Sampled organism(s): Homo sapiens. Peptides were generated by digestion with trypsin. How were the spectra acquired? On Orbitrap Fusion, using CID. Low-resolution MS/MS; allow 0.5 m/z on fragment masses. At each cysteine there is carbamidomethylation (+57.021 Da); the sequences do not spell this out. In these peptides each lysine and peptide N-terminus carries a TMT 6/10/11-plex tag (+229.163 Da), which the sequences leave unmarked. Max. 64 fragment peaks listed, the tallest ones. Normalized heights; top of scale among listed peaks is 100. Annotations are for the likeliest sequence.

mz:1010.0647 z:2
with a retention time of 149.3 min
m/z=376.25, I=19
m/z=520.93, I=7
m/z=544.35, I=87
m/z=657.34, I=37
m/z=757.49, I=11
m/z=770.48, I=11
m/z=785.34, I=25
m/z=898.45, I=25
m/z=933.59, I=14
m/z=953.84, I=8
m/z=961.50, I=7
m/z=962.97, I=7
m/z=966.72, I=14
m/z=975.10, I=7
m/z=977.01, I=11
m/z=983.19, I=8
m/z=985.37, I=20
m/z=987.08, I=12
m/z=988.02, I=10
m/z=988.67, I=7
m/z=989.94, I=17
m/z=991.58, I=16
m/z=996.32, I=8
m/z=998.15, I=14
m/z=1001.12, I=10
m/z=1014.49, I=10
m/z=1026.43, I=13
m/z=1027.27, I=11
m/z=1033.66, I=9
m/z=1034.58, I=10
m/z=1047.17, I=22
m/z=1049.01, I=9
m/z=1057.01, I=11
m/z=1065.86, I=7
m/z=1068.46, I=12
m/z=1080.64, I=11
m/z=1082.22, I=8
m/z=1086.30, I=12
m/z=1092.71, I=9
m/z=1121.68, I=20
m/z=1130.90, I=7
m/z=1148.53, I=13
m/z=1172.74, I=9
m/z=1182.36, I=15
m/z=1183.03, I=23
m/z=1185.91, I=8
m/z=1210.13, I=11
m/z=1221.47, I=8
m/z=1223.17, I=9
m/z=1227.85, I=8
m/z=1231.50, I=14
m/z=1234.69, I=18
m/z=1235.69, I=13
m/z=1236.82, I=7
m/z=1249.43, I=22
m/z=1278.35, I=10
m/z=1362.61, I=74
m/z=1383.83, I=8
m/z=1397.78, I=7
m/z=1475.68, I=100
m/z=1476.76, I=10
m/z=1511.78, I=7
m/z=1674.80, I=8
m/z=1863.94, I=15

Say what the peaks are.
376.25 (y1 +K), 544.35 (y3 +PA), 657.34 (y4 +L), 770.48 (y5 +I), 933.59 (y6 +Y), 1034.58 (y7 +T), 1121.68 (y8 +S), 1234.69 (y9 +L), 1397.78 (y10 +Y), 1511.78 (y12 +GG), 1674.80 (y13 +Y), 785.34 (b5), 898.45 (b6 +L), 985.37 (b7 +S), 1249.43 (b9 +TY), 1362.61 (b10 +I), 1475.68 (b11 +L), 1068.46 (b8-18), 1231.50 (b9-18), 1221.47 (a9), 1001.12 (precursor-18(2+)), 1235.69 (y9+i), 1476.76 (b11+i)

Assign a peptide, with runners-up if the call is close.
DYGGYLSTYILPAK
Confidence: firm, 99%
Other contenders: none close

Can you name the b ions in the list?
b5, b6, b7, b9, b10 and b11.

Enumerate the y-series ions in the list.
y1, y3, y4, y5, y6, y7, y8, y9, y10, y12 and y13.